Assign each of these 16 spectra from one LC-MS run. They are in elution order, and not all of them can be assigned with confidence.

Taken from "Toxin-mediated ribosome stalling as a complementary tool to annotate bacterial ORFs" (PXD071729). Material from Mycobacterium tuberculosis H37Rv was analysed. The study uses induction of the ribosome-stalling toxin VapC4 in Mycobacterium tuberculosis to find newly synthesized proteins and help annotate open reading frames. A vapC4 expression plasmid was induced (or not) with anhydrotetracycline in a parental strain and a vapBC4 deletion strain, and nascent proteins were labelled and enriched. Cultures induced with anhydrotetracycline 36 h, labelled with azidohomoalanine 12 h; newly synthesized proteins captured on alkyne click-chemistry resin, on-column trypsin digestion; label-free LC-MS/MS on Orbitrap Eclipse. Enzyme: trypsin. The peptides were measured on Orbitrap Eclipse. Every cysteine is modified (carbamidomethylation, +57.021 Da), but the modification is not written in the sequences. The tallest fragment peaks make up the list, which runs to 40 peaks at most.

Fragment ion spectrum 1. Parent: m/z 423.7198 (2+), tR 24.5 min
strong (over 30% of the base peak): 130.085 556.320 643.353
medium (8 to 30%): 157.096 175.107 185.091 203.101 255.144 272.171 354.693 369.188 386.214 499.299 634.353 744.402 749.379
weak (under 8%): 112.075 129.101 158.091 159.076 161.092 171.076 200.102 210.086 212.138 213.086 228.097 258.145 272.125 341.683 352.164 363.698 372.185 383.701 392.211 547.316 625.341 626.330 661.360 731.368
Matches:
1. PDSSTALR: 0.90
Modified residues: none; Error: +0.9 ppm; Share of listed intensity explained: 14%; Protein's organism: Mycobacterium tuberculosis
Assignments: 158.091 (y1-NH3), 185.091 (a2), 213.086 (b2), 272.125 (a3), 547.316 (y5), 634.353 (y6), 731.368 (y7-H2O), 749.379 (y7)

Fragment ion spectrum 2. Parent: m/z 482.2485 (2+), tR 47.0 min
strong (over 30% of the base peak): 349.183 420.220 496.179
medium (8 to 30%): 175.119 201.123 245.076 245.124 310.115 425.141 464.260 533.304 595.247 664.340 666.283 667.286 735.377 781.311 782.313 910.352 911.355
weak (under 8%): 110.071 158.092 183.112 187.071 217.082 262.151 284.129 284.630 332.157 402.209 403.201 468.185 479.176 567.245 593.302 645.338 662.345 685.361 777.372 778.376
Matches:
1. EVAAEFAAR: 0.90
Modified residues: none; Error: +0.3 ppm; Share of listed intensity explained: 15%; Protein's organism: Mycobacterium tuberculosis
Assignments: 158.092 (y1-NH3), 175.119 (y1), 201.123 (a2), 464.260 (y4), 593.302 (y5), 664.340 (y6), 735.377 (y7)
Apparently also in the isolation window: DGHDAVADEIASSR (3+, m/z 481.55): 262.151 (y2), 310.115 (b3), 349.183 (y3), 420.220 (y4), 425.141 (b4), 496.179 (b5), 533.304 (y5), 595.247 (b6), 662.345 (y6), 666.283 (b7), 777.372 (y7), 781.311 (b8), 910.352 (b9)

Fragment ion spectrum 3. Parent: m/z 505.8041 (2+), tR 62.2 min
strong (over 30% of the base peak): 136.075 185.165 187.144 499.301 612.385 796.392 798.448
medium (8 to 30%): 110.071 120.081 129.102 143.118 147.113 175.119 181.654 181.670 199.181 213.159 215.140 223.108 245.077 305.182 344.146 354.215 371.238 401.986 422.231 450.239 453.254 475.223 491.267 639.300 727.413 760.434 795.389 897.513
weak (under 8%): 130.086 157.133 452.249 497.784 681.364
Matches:
1. IVADLGAPVR: 0.99
Modified residues: none; Error: +1.6 ppm; Share of listed intensity explained: 41%; Protein's organism: Mycobacterium tuberculosis
Assignments: 175.119 (y1), 185.165 (a2), 213.159 (b2), 354.215 (y3-NH3), 371.238 (y3), 499.301 (y5), 612.385 (y6), 727.413 (y7), 798.448 (y8), 897.513 (y9)

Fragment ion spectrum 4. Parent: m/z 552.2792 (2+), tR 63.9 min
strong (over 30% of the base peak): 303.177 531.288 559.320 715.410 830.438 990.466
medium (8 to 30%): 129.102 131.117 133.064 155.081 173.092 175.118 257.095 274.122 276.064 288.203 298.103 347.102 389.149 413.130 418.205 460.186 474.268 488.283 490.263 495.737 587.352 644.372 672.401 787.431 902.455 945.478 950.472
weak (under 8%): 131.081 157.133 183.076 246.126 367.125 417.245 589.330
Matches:
1. ICDALLDGAR: 0.99
Modified residues: only the fixed ones; Error: -0.2 ppm; Share of listed intensity explained: 52%; Protein's organism: Mycobacterium tuberculosis
Assignments: 175.118 (y1), 246.126 (a2), 274.122 (b2), 276.064 (int CD), 303.177 (y3), 347.102 (int CDA), 389.149 (b3), 418.205 (y4), 460.186 (b4), 495.737 (y9^2), 531.288 (y5), 644.372 (y6), 715.410 (y7), 830.438 (y8), 990.466 (y9)
Apparently also in the isolation window: EADDLAAELR (2+, m/z 551.77): 288.203 (y2), 417.245 (y3), 488.283 (y4), 559.320 (y5), 672.401 (y6), 787.431 (y7), 902.455 (y8)

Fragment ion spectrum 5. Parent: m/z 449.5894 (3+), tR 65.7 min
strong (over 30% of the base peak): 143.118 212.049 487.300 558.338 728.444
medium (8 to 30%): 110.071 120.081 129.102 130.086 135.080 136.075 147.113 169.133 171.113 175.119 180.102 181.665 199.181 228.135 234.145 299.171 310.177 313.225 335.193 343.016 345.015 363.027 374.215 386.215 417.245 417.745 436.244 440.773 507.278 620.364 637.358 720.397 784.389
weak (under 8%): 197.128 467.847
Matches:
1. LLDGGATVIATTSK: 0.90
Modified residues: none; Error: +0.8 ppm; Share of listed intensity explained: 17%; Protein's organism: Mycobacterium tuberculosis
Assignments: 129.102 (y1-H2O), 130.086 (y1-NH3), 147.113 (y1), 199.181 (a2), 234.145 (y2), 335.193 (y3), 436.244 (y4), 507.278 (y5), 620.364 (y6)

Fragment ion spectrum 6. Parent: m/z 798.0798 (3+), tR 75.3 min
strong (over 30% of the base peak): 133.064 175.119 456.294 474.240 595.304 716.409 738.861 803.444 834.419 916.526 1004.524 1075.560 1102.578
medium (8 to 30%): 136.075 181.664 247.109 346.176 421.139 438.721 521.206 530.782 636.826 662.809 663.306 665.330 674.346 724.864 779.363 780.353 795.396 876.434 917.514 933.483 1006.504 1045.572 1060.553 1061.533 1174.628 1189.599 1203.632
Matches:
1. EIRPHQDALETGELSPYPIAR: 0.99
Modified residues: none; Error: -0.3 ppm; Share of listed intensity explained: 62%; Protein's organism: Mycobacterium tuberculosis
Assignments: 136.075 (imm. Y), 175.119 (y1), 438.721 (b7^2), 456.294 (y4), 474.240 (b8^2), 530.782 (b9^2), 595.304 (b10^2), 636.826 (b11-H2O^2), 665.330 (b12-H2O^2), 674.346 (b12^2), 716.409 (y6), 738.861 (b13^2), 795.396 (b14^2), 803.444 (y7), 876.434 (b7), 916.526 (y8), 1045.572 (y9), 1060.553 (b9), 1075.560 (y19^2), 1102.578 (y10), 1189.599 (b10), 1203.632 (y11)
Apparently also in the isolation window: SGEM(ox)VAAVMQEGLTR (2+, m/z 797.88): 421.139 (b4), 834.419 (y7), 933.483 (y8), 1004.524 (y9), 1174.628 (y11)

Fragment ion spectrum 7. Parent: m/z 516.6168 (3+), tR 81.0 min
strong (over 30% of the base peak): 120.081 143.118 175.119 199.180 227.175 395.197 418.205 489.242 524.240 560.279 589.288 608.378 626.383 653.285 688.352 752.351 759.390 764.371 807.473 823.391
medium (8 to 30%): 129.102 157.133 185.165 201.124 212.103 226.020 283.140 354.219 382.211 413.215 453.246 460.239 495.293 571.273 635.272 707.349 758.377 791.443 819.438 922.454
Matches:
1. LLVGAATVAVEETM(ox)K: 0.99
Modified residues: oxidation on M14; Error: +0.6 ppm; Share of listed intensity explained: 50%; Protein's organism: Mycobacterium tuberculosis
Assignments: 129.102 (y1-H2O), 199.180 (a2), 227.175 (b2), 395.197 (y3), 460.239 (y4-CH4SO), 524.240 (y4), 589.288 (y5-CH4SO), 608.378 (b7-H2O), 626.383 (b7), 635.272 (y5-H2O), 653.285 (y5), 688.352 (y6-CH4SO), 752.351 (y6), 759.390 (y7-CH4SO), 823.391 (y7), 922.454 (y8)

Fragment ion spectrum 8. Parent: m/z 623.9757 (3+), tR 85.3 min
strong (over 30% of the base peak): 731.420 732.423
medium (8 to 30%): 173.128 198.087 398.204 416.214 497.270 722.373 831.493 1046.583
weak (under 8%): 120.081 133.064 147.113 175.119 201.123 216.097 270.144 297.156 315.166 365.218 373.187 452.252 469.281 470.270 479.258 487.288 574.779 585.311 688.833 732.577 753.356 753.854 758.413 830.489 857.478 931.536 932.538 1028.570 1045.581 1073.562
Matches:
1. RWLEHPEELADEFAK: 0.90
Modified residues: none; Error: -0.2 ppm; Share of listed intensity explained: 12%; Protein's organism: Mycobacterium tuberculosis
Assignments: 120.081 (imm. F), 147.113 (y1), 201.123 (y2-NH3), 365.218 (y3), 574.779 (y10^2), 585.311 (b4), 688.833 (b11^2), 722.373 (b5), 753.356 (b12^2), 753.854 (b12^2 13C)
Apparently also in the isolation window: SLNTVPFQIAR (2+, m/z 623.35): 175.119 (y1), 315.166 (b3), 416.214 (b4), 731.420 (y6), 830.489 (y7), 931.536 (y8), 1045.581 (y9)

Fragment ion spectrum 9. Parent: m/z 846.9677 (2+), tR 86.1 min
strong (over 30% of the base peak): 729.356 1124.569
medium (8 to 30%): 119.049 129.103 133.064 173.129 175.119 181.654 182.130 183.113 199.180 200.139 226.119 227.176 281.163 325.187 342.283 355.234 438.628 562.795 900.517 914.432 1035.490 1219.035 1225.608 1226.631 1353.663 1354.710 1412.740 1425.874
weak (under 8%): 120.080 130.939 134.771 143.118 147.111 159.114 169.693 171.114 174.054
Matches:
1. LLLGATPLGQPSDASPR: 0.90
Modified residues: none; Error: +0.1 ppm; Share of listed intensity explained: 51%; Protein's organism: Mycobacterium tuberculosis
Assignments: 143.118 (int LG-CO), 171.114 (int LG), 175.119 (y1), 199.180 (a2), 226.119 (int QP), 227.176 (b2), 355.234 (int LLGA), 562.795 (y11^2), 729.356 (y7), 914.432 (y9), 1124.569 (y11), 1225.608 (y12), 1353.663 (y14)

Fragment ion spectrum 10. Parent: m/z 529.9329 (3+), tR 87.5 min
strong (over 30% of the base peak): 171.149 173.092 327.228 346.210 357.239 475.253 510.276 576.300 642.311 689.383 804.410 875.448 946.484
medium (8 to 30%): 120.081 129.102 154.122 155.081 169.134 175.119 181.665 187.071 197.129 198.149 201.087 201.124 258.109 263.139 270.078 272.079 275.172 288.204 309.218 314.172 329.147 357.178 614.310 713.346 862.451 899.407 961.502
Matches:
1. AEGAAELAADLTEAGAK: 0.99
Modified residues: none; Error: -1.2 ppm; Share of listed intensity explained: 57%; Protein's organism: Mycobacterium tuberculosis
Assignments: 129.102 (y1-H2O), 173.092 (a2), 187.071 (int EG), 201.087 (b2), 201.124 (y2-NH3), 258.109 (b3), 275.172 (y3), 314.172 (int AEL), 329.147 (b4), 346.210 (y4), 475.253 (y5), 576.300 (y6), 642.311 (b7), 689.383 (y7), 713.346 (b8), 804.410 (y8), 875.448 (y9), 899.407 (b10), 946.484 (y10)

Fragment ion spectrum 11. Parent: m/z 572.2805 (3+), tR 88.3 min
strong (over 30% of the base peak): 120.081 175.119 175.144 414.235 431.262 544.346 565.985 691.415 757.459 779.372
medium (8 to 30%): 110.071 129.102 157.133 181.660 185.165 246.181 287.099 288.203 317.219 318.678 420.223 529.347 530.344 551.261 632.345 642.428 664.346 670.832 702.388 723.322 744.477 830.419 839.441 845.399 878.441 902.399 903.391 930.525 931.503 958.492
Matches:
1. M(ox)NIDMAALHAIEVDR: 0.55
2. MNIDM(ox)AALHAIEVDR: 0.35
Protein's organism: Mycobacterium tuberculosis
Assignments (first sequence): 110.071 (imm. H), 175.119 (y1), 420.223 (y7^2), 670.832 (y12^2), 702.388 (y6), 839.441 (y7)

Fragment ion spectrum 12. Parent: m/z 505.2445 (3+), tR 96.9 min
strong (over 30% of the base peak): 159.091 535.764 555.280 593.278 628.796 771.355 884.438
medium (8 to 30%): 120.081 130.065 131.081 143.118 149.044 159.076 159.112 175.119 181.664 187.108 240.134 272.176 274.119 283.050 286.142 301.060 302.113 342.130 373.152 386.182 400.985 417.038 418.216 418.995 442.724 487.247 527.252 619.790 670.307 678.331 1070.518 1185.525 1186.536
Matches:
1. ASVADWLTDHGWR: 0.99
Modified residues: none; Error: +0.5 ppm; Share of listed intensity explained: 79%; Protein's organism: Mycobacterium tuberculosis
Assignments: 131.081 (a2), 159.076 (b2), 159.091 (imm. W), 159.112 (int SV-CO), 175.119 (y1), 187.108 (int SV), 240.134 (b3-H2O), 274.119 (int DW-CO), 286.142 (int VAD), 302.113 (int DW), 373.152 (int ADW), 386.182 (y6^2), 418.216 (y3), 442.724 (y7^2), 527.252 (y8-NH3^2), 535.764 (y8^2), 555.280 (y4), 593.278 (y9^2), 619.790 (y10-H2O^2), 628.796 (y10^2), 670.307 (y5), 678.331 (y11^2), 771.355 (y6), 884.438 (y7), 1070.518 (y8)

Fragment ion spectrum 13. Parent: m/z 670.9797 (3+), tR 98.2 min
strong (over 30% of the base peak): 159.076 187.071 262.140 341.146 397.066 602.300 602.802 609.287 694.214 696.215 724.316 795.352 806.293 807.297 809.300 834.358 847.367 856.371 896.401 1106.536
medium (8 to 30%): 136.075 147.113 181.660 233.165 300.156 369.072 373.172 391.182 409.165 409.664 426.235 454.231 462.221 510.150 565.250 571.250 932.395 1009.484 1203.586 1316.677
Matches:
1. LFLDPTQTYSCAYFER: 0.60
2. something else: 0.40
Assignments: 136.075 (imm. Y), 233.165 (a2), 932.395 (y7)

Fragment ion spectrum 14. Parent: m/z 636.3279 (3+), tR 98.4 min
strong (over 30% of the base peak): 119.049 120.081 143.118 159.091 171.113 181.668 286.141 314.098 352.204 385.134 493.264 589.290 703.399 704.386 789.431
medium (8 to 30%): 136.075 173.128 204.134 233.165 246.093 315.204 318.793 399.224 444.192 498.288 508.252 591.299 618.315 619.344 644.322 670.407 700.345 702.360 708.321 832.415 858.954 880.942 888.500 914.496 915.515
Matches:
1. AHPADVLPLWVAEM(ox)DVK: 0.90
Modified residues: oxidation on M14; Error: -2.1 ppm; Share of listed intensity explained: 17%; Protein's organism: Mycobacterium tuberculosis
Assignments: 159.091 (imm. W), 508.252 (y4), 591.299 (b6), 704.386 (b7), 708.321 (y6), 880.942 (b16^2), 914.496 (b9)

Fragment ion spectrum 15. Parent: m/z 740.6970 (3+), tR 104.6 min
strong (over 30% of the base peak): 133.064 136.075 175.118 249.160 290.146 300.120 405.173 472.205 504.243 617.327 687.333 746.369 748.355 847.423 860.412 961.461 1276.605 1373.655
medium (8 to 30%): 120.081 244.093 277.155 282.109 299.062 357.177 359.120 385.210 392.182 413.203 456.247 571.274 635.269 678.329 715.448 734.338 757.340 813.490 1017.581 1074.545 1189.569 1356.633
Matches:
1. YLDAGDLVPSDLTNELVDDR: 0.99
Modified residues: none; Error: +4.4 ppm; Share of listed intensity explained: 80%; Protein's organism: Mycobacterium tuberculosis
Assignments: 136.075 (imm. Y), 175.118 (y1), 244.093 (int NE), 249.160 (a2), 277.155 (b2), 282.109 (int PSD-H2O), 290.146 (y2), 300.120 (int PSD), 357.177 (int NEL), 359.120 (int DAGD), 385.210 (int GDLV), 392.182 (b3), 405.173 (y3), 413.203 (int PSDL), 456.247 (int NELV), 504.243 (y4), 617.327 (y5), 635.269 (b6), 678.329 (y12-H2O^2), 687.333 (y12^2), 746.369 (y6), 748.355 (b7), 847.423 (b8), 860.412 (y7), 961.461 (y8), 1074.545 (y9), 1189.569 (y10), 1276.605 (y11), 1356.633 (y12-NH3), 1373.655 (y12)

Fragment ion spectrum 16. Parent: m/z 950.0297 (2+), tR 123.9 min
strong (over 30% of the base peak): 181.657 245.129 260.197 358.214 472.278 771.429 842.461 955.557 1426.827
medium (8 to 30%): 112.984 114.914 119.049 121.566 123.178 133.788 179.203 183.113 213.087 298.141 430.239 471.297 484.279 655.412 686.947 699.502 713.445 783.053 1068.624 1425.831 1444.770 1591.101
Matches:
1. DSIGTPFLLLAGLEPDLK: 0.90
Modified residues: none; Error: +2.5 ppm; Share of listed intensity explained: 61%; Protein's organism: Mycobacterium tuberculosis
Assignments: 213.087 (int PD), 245.129 (int PF), 260.197 (y2), 298.141 (b3-H2O), 358.214 (int PFL), 471.297 (int PFLL), 472.278 (y4), 771.429 (y7), 842.461 (y8), 955.557 (y9), 1068.624 (y10), 1425.831 (y13), 1426.827 (y13 13C)